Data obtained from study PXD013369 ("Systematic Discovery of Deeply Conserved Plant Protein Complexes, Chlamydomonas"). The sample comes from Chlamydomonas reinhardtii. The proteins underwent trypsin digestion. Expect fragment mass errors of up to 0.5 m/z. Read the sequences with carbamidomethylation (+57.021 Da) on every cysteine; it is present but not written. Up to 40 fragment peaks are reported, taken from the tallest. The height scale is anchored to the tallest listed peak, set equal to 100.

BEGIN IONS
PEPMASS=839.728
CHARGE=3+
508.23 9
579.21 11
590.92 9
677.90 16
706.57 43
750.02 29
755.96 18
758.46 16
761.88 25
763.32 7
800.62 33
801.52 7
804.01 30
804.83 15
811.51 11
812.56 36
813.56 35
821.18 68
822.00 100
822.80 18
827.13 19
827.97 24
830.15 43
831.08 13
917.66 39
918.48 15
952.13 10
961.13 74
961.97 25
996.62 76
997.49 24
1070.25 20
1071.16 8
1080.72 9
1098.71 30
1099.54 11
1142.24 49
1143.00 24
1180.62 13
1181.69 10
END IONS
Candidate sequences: {"SFSGFASYATSGPELLHDSLAM(ox)GR": "90%"}
Calculated monoisotopic mass: 2516.1642 Da
Bonds covered: 9 of 23
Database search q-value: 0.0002
Stretches of unproven order: S1-F2, G4-F5, Y8-A9, P13-R24
Peak identities:
y12 2+ 677.90
y13 2+ 706.57
y14 2+ 750.02
y15 2+ 800.62
y17 2+ 917.66
y18 2+ 961.13
y19 2+ 996.62
y21 2+ 1098.71
y22 2+ 1142.24
y22 3+ 761.88
y16-H2O 2+ 827.13
y18-H2O 2+ 952.13
b6-H2O 579.21
b5-H2O or y9 2+ 508.23
y20 2+ or b21 2+ 1070.25